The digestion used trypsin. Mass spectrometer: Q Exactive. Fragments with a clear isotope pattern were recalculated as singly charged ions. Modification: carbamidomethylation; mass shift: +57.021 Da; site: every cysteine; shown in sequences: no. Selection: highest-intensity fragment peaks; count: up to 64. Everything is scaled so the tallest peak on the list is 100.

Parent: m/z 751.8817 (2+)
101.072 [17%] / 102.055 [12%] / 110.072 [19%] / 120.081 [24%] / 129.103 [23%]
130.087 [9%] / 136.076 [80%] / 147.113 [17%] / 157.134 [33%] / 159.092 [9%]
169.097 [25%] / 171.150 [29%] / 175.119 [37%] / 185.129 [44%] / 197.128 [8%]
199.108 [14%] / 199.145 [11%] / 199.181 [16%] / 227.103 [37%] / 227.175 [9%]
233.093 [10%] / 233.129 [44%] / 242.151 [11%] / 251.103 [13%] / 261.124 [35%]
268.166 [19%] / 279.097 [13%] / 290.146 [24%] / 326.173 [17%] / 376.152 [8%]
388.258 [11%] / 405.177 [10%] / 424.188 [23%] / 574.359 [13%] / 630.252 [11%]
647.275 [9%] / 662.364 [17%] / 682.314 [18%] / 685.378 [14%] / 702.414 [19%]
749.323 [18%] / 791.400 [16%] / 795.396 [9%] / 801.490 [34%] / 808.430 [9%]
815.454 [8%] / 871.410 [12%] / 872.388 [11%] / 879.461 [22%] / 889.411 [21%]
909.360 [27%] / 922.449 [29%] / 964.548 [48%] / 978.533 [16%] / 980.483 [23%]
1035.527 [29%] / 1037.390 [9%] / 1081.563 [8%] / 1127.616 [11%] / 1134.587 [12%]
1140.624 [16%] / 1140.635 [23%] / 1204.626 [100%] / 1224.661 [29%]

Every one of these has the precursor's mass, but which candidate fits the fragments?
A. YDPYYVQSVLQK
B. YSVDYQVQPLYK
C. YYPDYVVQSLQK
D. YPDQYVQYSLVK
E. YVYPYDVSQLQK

A, peptide YDPYYVQSVLQK.

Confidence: 99%
Peak labels:
101.072,immonium Q
129.103,y1-H2O
130.087,y1-NH3
136.076,immonium Y
147.113,y1
251.103,a2
279.097,b2
376.152,b3
388.258,y3
424.188,PYY internal
574.359,y5
685.378,y6-NH3
702.414,y6
801.490,y7
964.548,y8
1127.616,y9
1224.661,y10